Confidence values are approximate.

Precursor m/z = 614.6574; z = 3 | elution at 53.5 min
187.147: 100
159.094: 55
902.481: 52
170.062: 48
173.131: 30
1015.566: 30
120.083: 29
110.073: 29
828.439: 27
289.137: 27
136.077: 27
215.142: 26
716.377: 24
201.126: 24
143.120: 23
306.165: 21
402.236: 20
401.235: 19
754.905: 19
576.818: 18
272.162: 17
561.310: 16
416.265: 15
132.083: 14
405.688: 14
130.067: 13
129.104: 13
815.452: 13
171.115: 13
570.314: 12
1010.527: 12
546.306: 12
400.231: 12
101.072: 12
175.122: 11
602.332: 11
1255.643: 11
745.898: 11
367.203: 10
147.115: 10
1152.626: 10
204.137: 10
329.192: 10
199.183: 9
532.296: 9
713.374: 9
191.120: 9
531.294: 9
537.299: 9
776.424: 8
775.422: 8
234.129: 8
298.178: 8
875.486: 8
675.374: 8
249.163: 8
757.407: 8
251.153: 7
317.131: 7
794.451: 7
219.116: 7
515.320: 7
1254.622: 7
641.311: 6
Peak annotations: 175.122 [y1]; 416.265 [y3]; 531.294 [y4]; 602.332 [y5]; 716.377 [y6]; 815.452 [y7]; 902.481 [y8]; 1015.566 [y9]; 1152.626 [y10]; 576.818 [y10²⁺]; 754.905 [y13²⁺]; 828.439 [y14²⁺]; 745.898 [y13-H2O²⁺]; 405.688 [b6-NH3²⁺]; 306.165 [a2]; 101.072 [imm Q]; 110.073 [imm H]; 120.083 [imm F]; 159.094 [imm W]
Candidate peptides:
* WFENLHLSVNADQIR (99%)
Mods: none; Matched intensity: 37%; Cleavages seen: 11 of 14; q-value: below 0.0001; Measured neutral mass: 1840.950 Da; Stretches of unproven order: E3-L5, Q13-I14

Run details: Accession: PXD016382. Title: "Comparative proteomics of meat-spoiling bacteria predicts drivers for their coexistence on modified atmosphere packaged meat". Conditions of this sample: material: bacterial cells; medium: meat simulation medium; time: exponential growth phase. The protein sample was treated with trypsin for digestion. Fragmentation by HCD; spectra measured on Q Exactive HF-X.